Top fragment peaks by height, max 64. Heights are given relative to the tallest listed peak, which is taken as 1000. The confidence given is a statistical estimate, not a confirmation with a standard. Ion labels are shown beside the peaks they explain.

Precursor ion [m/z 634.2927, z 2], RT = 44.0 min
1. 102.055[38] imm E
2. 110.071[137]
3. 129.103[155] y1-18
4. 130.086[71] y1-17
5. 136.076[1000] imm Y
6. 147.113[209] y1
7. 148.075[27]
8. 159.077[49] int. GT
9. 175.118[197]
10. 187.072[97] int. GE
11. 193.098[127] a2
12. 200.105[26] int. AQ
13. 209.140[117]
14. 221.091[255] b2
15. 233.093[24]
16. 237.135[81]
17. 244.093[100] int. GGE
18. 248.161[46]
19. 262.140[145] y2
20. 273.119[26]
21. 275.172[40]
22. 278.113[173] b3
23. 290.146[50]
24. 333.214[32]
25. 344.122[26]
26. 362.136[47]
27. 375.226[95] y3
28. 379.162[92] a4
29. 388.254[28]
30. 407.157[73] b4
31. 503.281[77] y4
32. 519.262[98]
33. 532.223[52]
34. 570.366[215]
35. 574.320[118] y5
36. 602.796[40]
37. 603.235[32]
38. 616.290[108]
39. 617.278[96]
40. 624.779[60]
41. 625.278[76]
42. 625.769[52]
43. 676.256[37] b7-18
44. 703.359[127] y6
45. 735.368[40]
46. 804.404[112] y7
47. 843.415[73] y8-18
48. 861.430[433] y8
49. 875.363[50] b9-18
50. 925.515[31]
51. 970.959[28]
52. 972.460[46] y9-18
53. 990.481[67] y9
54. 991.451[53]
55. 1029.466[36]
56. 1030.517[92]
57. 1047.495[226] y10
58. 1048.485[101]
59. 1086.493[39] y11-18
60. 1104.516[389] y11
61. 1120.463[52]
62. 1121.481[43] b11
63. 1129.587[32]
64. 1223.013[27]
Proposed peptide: YGGEGTEAQLDK
Confidence: 99%
Mods: none
Calculated monoisotopic mass: 1266.5728 Da
Precursor mass error: -1.5 ppm
Intensity explained: 67%
Bond coverage: 11 of 11
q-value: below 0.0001
Observed mass: 1266.571 Da
Stretches of unproven order: none

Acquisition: A ground-truth metaproteomics dataset built to benchmark statistical methods for differential protein abundance. Six microbes were grown in biological quadruplicate under one or two conditions (temperature, light, medium, or closely related strains) and their peptides were mixed at defined ratios into three background matrices (mouse feces, sterile corn root, gnotobiotic mouse feces), giving 13 mixes of different complexity in quadruplicate; pure cultures were also measured. Protein digestion was performed with trypsin. Setup: Orbitrap Exploris 480, HCD.